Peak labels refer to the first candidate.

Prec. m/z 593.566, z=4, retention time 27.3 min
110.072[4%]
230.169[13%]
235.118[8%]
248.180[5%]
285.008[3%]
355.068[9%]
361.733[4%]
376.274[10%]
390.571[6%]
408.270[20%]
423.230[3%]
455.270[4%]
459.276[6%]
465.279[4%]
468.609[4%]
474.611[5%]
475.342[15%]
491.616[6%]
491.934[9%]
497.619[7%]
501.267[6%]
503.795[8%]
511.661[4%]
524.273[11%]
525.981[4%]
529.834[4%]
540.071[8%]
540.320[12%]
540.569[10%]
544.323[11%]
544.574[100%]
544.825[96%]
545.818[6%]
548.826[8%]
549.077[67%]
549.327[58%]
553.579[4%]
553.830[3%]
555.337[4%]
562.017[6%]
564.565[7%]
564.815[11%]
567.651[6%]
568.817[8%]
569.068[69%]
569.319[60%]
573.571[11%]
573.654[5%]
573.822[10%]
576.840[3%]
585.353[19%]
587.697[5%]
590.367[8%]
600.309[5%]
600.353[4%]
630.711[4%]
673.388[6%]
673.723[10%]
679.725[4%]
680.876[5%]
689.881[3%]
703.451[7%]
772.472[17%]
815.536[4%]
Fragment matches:
376.274	y1
475.342	y2
590.367	y3
703.451	y4
815.536	b3
408.270	b3^2
423.230	b6^3
501.267	b8^3
772.472	y5-H3PO4
455.270	y6-H3PO4^2
503.795	y7-H3PO4^2
585.353	b6-H3PO4^2
569.068	precursor-H3PO4^4
110.072	immonium H
230.169	intact tag
569.319	precursor-H3PO4^4 iso1
Proposed sequence: (+229.16)-IK(+229.16)DERS(+79.97)PHS(+79.97)LDVK(+229.16)
Reliability: 0.99
Elemental formula: C89[13C]12H172N23[15N]3O34P2
Matched intensity: 31%
Backbone bonds with an ion: 7 of 12
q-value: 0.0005
From protein: Uncharacterized protein si:ch211-195b21.5 (si:ch211-195b21.5, A0A8M1QKS5)
Residues: 645-657
Organism: Danio rerio
Precursor neutral mass: 2370.235 Da

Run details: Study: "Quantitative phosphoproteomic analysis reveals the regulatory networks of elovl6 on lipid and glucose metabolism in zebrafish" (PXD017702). The sample comes from Danio rerio. Recorded for this sample: material: liver; extract: IMAC phosphopeptide enrichment; tmt mix: wild type and elovl6 knockout livers. The proteins were cleaved with trypsin. Instrument: Q Exactive Plus (fragmentation by HCD).